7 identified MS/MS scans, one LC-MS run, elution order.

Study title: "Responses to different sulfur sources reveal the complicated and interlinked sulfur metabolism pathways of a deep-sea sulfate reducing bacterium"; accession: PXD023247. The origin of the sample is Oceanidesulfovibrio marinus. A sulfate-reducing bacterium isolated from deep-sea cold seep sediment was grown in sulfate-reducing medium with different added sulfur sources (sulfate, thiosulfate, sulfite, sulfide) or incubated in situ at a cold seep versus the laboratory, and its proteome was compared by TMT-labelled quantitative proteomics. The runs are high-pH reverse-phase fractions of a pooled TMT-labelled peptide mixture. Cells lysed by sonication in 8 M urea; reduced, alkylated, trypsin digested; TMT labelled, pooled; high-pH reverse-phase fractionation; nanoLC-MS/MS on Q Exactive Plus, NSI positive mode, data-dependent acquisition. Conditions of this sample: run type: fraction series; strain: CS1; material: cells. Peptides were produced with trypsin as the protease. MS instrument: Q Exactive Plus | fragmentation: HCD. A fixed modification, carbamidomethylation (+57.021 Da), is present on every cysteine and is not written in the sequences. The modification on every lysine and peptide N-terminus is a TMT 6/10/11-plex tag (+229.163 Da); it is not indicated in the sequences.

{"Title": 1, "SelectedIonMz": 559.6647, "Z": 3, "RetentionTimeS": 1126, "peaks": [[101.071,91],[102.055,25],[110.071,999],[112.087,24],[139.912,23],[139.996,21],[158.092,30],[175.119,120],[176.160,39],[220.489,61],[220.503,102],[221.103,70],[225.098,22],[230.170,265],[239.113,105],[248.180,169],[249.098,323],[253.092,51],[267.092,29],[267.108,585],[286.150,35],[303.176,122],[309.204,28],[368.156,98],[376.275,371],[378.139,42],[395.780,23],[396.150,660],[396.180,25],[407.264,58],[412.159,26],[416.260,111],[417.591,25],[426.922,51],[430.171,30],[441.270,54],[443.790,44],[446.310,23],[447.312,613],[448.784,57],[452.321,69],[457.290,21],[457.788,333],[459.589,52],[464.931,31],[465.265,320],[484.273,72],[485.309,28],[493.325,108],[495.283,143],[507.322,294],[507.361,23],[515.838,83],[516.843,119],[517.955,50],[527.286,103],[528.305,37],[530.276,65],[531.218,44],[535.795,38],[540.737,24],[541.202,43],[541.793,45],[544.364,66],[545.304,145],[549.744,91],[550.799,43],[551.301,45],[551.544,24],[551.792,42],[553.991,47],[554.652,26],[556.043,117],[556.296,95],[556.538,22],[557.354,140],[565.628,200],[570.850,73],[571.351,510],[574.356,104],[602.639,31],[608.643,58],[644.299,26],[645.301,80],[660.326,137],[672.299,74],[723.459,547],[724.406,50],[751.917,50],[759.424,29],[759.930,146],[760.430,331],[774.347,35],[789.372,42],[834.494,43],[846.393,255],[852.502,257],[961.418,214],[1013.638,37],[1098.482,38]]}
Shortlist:
1. ANDDELGKK (prob. 90%)
PTMs: only the fixed ones
Theoretical neutral mass: 1675.9713 Da
Precursor mass error: +0.6 ppm
Share of listed intensity explained: 10%
Protein's organism: Oceanidesulfovibrio marinus
Fragment assignments: y1 (376.275), y3++ (395.780), y4++ (452.321), y5++ (516.843), y6++ (574.356), b3 (530.276), b4 (645.301), b5 (774.347), p-NH3+++ (553.991), Imm-E (102.055), tag ion (230.170)

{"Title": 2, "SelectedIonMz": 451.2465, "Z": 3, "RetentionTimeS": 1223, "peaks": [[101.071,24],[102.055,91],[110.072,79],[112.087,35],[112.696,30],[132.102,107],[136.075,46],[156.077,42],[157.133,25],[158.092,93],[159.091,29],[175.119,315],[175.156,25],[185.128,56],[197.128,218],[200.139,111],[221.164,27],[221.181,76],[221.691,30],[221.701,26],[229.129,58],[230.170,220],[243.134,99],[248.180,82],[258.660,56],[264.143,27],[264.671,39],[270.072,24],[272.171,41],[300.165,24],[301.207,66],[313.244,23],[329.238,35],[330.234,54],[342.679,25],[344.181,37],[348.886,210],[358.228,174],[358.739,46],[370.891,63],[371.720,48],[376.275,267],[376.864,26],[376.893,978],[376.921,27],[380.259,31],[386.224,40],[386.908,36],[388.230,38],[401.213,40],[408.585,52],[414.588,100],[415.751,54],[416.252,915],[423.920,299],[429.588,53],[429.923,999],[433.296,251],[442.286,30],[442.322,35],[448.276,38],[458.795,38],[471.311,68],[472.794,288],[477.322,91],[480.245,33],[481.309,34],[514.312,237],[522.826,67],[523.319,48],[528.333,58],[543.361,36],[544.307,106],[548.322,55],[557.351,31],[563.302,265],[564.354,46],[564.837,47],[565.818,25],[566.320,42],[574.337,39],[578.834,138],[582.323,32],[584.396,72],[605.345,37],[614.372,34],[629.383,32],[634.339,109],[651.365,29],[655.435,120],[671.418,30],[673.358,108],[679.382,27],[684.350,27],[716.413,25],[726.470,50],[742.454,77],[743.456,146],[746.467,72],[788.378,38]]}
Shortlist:
1. QWEDSTK (prob. 90%)
PTMs: only the fixed ones
Theoretical neutral mass: 1350.7185 Da
Precursor mass error: -0.6 ppm
Share of listed intensity explained: 12%
Fragment assignments: y1 (376.275), y2 (477.322), y3 (564.354), y4 (679.382), b1 (358.228), b2 (544.307), b4 (788.378), a1 (330.234), Imm-Q (101.071), Imm-E (102.055), Imm-W (159.091), tag ion (230.170)
Probable co-eluting peptide: AFDANGDGK (3+), giving y2 (433.296), b2 (448.276), y3 (548.322), b3 (563.302), y4 (605.345), b4 (634.339)

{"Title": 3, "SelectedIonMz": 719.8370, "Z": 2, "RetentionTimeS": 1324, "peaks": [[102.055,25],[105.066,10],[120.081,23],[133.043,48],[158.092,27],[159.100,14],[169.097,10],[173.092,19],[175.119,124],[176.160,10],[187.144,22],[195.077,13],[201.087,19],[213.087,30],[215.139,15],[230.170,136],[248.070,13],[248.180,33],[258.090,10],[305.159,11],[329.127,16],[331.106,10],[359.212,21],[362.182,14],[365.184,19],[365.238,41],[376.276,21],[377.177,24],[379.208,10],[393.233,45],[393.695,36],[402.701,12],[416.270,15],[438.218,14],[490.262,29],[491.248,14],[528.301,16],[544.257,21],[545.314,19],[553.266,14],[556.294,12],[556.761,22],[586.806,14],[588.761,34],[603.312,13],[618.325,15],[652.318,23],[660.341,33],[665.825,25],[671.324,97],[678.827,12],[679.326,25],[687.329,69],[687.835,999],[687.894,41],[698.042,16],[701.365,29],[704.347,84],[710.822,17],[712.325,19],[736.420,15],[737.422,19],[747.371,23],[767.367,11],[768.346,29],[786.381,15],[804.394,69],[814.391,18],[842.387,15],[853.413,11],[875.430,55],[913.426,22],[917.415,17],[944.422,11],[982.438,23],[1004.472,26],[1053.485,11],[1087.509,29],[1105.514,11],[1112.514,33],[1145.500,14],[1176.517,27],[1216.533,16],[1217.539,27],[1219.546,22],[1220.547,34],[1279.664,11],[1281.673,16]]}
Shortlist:
1. YYDGNAM(+15.99)GFR (prob. 99%)
PTMs: oxidation on M7
Theoretical neutral mass: 1437.6550 Da
Precursor mass error: +3.1 ppm
Share of listed intensity explained: 54%
Protein's organism: Oceanidesulfovibrio marinus
Fragment assignments: y1 (175.119), y3 (379.208), y7 (768.346), b1 (393.233), b2 (556.294), b3 (671.324), b5 (842.387), b6 (913.426), y1-NH3 (158.092), y2-NH3 (305.159), y3-NH3 (362.182), y7-CH4SO (704.347), y9-CH4SO (982.438), b8-CH4SO (1053.485), a1 (365.238), a2 (528.301), a5 (814.391), p-CH4SO++ (687.835), Imm-F (120.081), tag ion (230.170)

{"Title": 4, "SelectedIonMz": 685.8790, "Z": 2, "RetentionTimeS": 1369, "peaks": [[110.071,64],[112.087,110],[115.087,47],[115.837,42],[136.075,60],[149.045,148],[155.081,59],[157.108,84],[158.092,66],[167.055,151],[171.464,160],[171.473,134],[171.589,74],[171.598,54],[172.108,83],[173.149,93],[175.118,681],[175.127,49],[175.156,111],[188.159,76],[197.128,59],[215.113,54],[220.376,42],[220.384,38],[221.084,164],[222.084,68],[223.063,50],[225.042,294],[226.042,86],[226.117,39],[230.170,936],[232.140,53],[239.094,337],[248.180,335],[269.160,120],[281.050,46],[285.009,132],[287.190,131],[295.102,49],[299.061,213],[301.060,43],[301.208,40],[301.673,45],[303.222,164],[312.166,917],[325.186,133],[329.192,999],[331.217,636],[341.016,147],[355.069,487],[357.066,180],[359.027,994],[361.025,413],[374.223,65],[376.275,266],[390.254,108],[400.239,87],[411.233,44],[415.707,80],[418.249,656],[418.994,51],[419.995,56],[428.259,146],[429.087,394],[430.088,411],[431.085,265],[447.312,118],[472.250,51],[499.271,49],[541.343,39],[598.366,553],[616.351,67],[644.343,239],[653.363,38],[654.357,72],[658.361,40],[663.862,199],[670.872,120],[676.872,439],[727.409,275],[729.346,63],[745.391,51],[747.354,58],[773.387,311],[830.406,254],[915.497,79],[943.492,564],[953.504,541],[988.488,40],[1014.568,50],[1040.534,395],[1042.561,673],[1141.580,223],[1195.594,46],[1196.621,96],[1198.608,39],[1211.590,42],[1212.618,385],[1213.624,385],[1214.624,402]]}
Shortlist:
1. TSPEEGLVPGR (prob. 99%)
PTMs: only the fixed ones
Theoretical neutral mass: 1369.7404 Da
Precursor mass error: +2.2 ppm
Share of listed intensity explained: 51%
Fragment assignments: y1 (175.118), y2 (232.140), y3 (329.192), y4 (428.259), y5 (541.343), y6 (598.366), y7 (727.409), y9 (953.504), y10 (1040.534), b1 (331.217), b2 (418.249), b4 (644.343), b5 (773.387), b6 (830.406), b7 (943.492), b8 (1042.561), y1-H2O (157.108), y1-NH3 (158.092), y2-NH3 (215.113), y3-NH3 (312.166), y4-NH3 (411.233), b2-H2O (400.239), a1 (303.222), a2 (390.254), a4 (616.351), a5 (745.391), a7 (915.497), a8 (1014.568), p-H2O++ (676.872), internal-PG (155.081), internal-VP (197.128), Imm-R-NH3 (112.087), tag ion (230.170)

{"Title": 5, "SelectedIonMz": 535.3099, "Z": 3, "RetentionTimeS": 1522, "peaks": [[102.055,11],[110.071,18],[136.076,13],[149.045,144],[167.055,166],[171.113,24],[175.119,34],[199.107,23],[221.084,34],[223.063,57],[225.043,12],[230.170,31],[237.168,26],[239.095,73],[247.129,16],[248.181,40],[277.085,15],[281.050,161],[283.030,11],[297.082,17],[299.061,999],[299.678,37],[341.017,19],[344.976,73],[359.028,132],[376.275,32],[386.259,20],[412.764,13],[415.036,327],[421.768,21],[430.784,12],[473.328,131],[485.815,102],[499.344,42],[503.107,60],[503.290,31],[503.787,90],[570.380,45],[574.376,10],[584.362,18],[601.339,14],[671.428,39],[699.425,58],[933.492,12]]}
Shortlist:
1. GVIAEM(+15.99)SPTPK (prob. 90%)
PTMs: oxidation on M6
Theoretical neutral mass: 1602.9057 Da
Precursor mass error: +1.4 ppm
Share of listed intensity explained: 14%
Protein's organism: Oceanidesulfovibrio marinus
Fragment assignments: y1 (376.275), y2 (473.328), y2++ (237.168), y3 (574.376), y4 (671.428), b2 (386.259), b3 (499.344), b4 (570.380), b5 (699.425), b7 (933.492), Imm-E (102.055), tag ion (230.170)

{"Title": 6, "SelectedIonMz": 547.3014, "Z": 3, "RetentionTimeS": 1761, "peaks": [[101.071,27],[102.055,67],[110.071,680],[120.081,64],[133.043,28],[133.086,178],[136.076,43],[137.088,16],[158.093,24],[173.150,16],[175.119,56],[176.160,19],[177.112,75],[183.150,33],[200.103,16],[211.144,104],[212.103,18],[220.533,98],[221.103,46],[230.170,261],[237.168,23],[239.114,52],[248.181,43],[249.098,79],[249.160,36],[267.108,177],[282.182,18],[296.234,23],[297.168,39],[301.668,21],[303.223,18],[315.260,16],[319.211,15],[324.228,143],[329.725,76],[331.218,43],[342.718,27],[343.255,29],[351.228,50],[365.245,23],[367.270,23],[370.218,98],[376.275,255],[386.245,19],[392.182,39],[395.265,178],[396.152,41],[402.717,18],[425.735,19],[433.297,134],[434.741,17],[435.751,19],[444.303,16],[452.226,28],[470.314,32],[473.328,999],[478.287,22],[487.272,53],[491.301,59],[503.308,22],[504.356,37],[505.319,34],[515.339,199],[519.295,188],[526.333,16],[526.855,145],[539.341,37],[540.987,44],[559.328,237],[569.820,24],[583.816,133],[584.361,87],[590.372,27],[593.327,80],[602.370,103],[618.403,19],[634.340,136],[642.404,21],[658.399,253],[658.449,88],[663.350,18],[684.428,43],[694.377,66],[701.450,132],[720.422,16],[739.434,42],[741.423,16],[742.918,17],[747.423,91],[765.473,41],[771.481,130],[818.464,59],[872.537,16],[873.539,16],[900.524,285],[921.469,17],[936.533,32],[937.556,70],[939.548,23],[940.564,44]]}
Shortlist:
1. EQFLAQTCGK (prob. 90%)
PTMs: only the fixed ones
Theoretical neutral mass: 1638.8805 Da
Precursor mass error: +1.1 ppm
Share of listed intensity explained: 18%
Fragment assignments: y1 (376.275), y2 (433.297), y3 (593.327), y3++ (297.168), y4 (694.377), b2 (487.272), b3 (634.340), b4 (747.423), b5 (818.464), y5-H2O++ (402.717), a1 (331.218), Imm-Q (101.071), Imm-E (102.055), Imm-F (120.081), Imm-C(cam) (133.043), tag ion (230.170)

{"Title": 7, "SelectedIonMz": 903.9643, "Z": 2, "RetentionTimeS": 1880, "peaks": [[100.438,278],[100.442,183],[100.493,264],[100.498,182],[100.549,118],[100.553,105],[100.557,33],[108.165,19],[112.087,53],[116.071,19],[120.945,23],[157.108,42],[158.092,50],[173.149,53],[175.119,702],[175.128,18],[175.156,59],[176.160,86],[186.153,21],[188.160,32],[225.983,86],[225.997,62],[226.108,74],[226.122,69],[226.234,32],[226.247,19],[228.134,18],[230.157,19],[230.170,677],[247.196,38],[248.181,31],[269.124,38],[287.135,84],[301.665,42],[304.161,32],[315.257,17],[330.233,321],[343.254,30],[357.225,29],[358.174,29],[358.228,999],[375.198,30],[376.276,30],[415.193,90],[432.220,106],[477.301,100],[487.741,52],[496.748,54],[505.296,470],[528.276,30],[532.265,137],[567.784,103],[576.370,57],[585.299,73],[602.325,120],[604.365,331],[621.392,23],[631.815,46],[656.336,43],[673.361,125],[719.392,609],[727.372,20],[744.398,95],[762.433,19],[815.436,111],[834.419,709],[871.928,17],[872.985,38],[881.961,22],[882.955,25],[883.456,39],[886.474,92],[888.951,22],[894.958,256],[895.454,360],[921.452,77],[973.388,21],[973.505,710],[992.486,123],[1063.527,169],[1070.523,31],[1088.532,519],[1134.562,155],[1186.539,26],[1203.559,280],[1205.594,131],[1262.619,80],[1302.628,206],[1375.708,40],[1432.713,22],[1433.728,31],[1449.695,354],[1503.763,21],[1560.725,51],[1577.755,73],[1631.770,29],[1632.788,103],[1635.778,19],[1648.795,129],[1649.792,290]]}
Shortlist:
1. QFVDDSAAAAGLGAER (prob. 99%)
PTMs: only the fixed ones
Theoretical neutral mass: 1805.9111 Da
Precursor mass error: +1.6 ppm
Share of listed intensity explained: 74%
Protein's organism: Oceanidesulfovibrio marinus
Fragment assignments: y1 (175.119), y2 (304.161), y3 (375.198), y4 (432.220), y6 (602.325), y7 (673.361), y8 (744.398), y9 (815.436), y10 (886.474), y11 (973.505), y12 (1088.532), y13 (1203.559), y14 (1302.628), y15 (1449.695), b1 (358.228), b2 (505.296), b3 (604.365), b4 (719.392), b5 (834.419), b6 (921.452), b7 (992.486), b8 (1063.527), b9 (1134.562), b10 (1205.594), b11 (1262.619), b12 (1375.708), b13 (1432.713), b14 (1503.763), y1-H2O (157.108), y1-NH3 (158.092), y2-NH3 (287.135), y3-NH3 (358.174), y4-NH3 (415.193), y5-NH3 (528.276), y6-NH3 (585.299), y7-NH3 (656.336), y8-NH3 (727.372), y12-H2O (1070.523), y13-NH3 (1186.539), a1 (330.233), a2 (477.301), a3 (576.370), p-H2O++ (894.958), p-NH3++ (895.454), internal-GLG (228.134), Imm-R-NH3 (112.087), tag ion (230.170), b13 iso1 (1433.728)